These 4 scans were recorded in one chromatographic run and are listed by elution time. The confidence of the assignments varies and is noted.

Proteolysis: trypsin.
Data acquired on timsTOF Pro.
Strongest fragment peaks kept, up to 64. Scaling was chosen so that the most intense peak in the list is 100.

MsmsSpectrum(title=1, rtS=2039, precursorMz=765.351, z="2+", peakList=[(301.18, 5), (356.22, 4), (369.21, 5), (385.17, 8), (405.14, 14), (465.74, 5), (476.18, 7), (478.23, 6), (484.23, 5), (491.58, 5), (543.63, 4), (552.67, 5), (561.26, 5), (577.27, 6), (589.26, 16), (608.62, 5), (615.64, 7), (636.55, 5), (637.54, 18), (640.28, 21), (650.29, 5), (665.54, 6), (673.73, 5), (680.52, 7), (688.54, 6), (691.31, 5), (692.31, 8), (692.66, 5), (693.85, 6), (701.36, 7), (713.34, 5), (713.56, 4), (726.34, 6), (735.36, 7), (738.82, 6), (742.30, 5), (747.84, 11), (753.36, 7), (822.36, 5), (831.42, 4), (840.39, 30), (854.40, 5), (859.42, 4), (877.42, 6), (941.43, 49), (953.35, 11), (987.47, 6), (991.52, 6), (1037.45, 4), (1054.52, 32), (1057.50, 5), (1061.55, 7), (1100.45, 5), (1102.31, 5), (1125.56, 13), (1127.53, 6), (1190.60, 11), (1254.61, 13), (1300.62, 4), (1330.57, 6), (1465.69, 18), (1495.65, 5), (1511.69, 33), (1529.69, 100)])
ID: M(+15.99)QEALTSLMQM(+31.99)AK (confidence 0.50); alternatively M(+15.99)QEALTSLM(+31.99)QMAK (confidence 0.35)
Positional isomers that this scan does not fully resolve.
Precursor neutral mass: 1528.687 Da
Ions assigned for the leading candidate:
640.28 y5
753.36 y6 +L
840.39 y7 +S
941.43 y8 +T
1054.52 y9 +L
1125.56 y10 +A
1254.61 y11 +E
405.14 b3 +M(+15.99)QE
476.18 b4 +A
589.26 b5 +L
822.36 y7-H2O
713.34 b7-CH4SO
561.26 a5
1529.69 prec

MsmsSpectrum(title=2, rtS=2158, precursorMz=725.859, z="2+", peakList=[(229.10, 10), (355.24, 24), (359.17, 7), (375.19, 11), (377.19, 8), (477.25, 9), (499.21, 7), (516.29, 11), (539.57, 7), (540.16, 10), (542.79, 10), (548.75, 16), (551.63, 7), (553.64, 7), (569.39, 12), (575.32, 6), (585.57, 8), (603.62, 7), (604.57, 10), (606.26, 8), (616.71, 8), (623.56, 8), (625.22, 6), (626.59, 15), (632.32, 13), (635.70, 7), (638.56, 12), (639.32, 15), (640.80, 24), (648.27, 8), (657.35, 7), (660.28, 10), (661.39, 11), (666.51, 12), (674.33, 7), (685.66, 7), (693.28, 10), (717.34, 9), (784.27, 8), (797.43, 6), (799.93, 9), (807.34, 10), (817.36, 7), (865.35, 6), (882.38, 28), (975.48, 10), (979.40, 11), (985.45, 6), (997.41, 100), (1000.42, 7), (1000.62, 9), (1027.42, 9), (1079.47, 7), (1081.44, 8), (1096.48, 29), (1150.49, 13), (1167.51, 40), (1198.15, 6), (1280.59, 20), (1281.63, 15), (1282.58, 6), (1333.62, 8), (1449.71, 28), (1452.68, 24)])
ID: AVLAVN(+0.98)NEYTNNK (confidence 0.95)
Molecular formula: C62H99N17O23
Precursor neutral mass: 1449.703 Da
Order not fixed by the main ion series: A1-V2, N7-E8, N11-K13
Ions assigned:
375.19 y3 +NNK
639.32 y5 +YT
882.38 y7 +NE
997.41 y8 +N(+0.98)
499.21 y8 2+
1096.48 y9 +V
548.75 y9 2+
1167.51 y10 +A
1280.59 y11 +L
640.80 y11 2+
355.24 b4
975.48 b9
865.35 y7-NH3
979.40 y8-H2O
1079.47 y9-NH3
1150.49 y10-NH3
717.34 prec-NH3 2+

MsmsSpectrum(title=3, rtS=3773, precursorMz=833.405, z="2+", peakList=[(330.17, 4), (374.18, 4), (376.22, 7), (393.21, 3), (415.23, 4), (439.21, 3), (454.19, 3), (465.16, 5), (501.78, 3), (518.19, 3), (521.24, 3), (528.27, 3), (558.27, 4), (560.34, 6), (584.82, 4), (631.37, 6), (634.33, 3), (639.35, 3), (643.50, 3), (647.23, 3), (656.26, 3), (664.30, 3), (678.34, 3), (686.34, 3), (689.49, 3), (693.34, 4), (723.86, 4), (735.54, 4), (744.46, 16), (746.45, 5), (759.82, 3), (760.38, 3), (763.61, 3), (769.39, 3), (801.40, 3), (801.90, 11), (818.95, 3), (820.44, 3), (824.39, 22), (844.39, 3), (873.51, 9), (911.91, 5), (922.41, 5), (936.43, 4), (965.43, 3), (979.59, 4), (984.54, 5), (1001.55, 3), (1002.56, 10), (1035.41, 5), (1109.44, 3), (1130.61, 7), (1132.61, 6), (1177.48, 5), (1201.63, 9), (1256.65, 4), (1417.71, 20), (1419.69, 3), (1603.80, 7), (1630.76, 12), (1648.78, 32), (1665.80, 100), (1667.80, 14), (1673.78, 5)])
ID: M(+15.99)TN(+0.98)TAEQEIAALASAK (confidence 0.98)
Molecular formula: C68H116N18O28S
Precursor neutral mass: 1664.795 Da
Order not fixed by the main ion series: M1-T2, N3-T4, A13-K16
Ions assigned:
376.22 y4
560.34 y6 +AL
631.37 y7 +A
744.46 y8 +I
873.51 y9 +E
1001.55 y10 +Q
1130.61 y11 +E
1201.63 y12 +A
1417.71 y14 +N(+0.98)T
465.16 b4
1035.41 b9
1177.48 b11 +AA
984.54 y10-NH3
518.19 b5-H2O
647.23 b6-H2O
801.40 prec-CH4SO 2+
824.39 prec-H2O 2+

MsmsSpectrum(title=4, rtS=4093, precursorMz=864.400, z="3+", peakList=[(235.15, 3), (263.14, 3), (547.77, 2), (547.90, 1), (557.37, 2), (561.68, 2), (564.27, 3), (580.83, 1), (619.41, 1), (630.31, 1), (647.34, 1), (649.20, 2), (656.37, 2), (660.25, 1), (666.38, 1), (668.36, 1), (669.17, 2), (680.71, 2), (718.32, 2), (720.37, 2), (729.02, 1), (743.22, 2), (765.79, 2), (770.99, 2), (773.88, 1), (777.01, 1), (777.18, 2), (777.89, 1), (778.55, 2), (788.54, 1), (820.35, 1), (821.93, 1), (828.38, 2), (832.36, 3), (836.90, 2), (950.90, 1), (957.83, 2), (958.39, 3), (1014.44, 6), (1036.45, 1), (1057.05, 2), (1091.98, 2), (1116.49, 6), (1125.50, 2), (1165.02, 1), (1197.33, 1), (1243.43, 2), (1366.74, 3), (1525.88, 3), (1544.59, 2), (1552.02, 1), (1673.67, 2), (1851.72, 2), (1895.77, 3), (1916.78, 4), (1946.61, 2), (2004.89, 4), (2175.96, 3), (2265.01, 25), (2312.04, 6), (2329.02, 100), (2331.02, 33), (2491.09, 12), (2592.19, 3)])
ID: VYPGFIQLSGFM(+31.99)SMNM(+15.99)DNHINK (confidence 0.15); alternatively VYPGFIQLSGFM(+15.99)SM(+31.99)NMDNHINK (confidence 0.10); alternatively VYPGFIQLSGFMSM(+31.99)NM(+15.99)DNHINK (confidence 0.10)
Positional isomers that this scan does not fully resolve.
Precursor neutral mass: 2590.178 Da
Ions assigned for the leading candidate:
1673.67 y14
1014.44 y17 2+ +IQL
1116.49 y19 2+ +GF
2329.02 y20 +P
1165.02 y20 2+
777.01 y20 3+
263.14 b2 +VY
564.27 b5 +PGF
2331.02 b20
2265.01 y20-CH4SO
2312.04 y20-NH3
235.15 a2
656.37 int PGFIQL